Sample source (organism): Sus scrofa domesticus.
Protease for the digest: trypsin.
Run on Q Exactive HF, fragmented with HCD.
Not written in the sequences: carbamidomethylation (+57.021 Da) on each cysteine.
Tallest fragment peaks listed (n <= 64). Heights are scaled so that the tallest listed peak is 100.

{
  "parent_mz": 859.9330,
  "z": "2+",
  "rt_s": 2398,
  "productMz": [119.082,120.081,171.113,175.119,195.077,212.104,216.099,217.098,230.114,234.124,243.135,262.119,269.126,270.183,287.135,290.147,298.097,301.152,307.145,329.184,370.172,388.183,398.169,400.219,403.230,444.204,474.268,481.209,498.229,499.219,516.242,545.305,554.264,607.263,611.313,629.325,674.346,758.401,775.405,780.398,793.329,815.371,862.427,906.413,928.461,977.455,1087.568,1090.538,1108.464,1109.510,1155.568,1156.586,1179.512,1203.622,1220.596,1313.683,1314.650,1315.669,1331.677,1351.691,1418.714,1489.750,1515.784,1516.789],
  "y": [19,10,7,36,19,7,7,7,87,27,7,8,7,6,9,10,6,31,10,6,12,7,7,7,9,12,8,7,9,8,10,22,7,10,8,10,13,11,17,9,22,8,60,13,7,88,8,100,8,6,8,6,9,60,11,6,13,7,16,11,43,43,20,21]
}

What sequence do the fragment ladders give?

The 2+ precursor ion, m/z 859.9330, has neutral mass 1717.851 Da.

Series: y; read from: C-terminus; start: water plus a proton (19.018):
y1 175.119: +156.101 = R
y2 290.147: +115.028 = D
y3 403.230: +113.083 = L/I
y4 474.268: +71.038 = A
y5 545.305: +71.037 = A
y6 674.346: +129.041 = E
y8 862.427: +188.081 = a gap, perhaps G + M, or S + T
y9 977.455: +115.028 = D
y10 1090.538: +113.083 = L/I
y11 1203.622: +113.084 = L/I
y12 1331.677: +128.055 = Q
y13 1418.714: +87.037 = S
y14 1489.750: +71.036 = A
Interval from the last y ion to the full peptide (MH+): 229.11 = a gap, perhaps Q + T

Series: b; read from: N-terminus; start: a proton (1.007):
b2 230.114: +229.107 = a gap, perhaps Q + T
b3 301.152: +71.038 = A
b4 388.183: +87.031 = S
b5 516.242: +128.059 = Q
b6 629.325: +113.083 = L/I

What the steps support is (229.107 Da)ASQLLD(188.081 Da)EAALDR; they leave the rest open. L is written for L/I.

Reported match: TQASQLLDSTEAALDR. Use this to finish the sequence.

229.107 = TQ (calculated 229.106)
188.081 = ST (calculated 188.080)
Its calculated mass is 1717.848 Da, and the precursor gives 1717.851.

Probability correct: 99%
What each peak is: y1 175.12 | b2-H2O 212.10 | internal SQ 216.10 | b2 230.11 | internal QAS-H2O 269.13 | internal QAS 287.14 | y2 290.15 | b3 301.15 | internal SQL 329.18 | b4-H2O 370.17 | b4 388.18 | internal ASQL 400.22 | y3 403.23 | y4 474.27 | b5-H2O 498.23 | b5-NH3 499.22 | b5 516.24 | y5 545.31 | b6-H2O 611.31 | b6 629.33 | y6 674.35 | y8 862.43 | y9 977.46 | y10 1090.54 | y11 1203.62 | y12-H2O 1313.68 | y12-NH3 1314.65 | y12 1331.68 | y13 1418.71 | y14 1489.75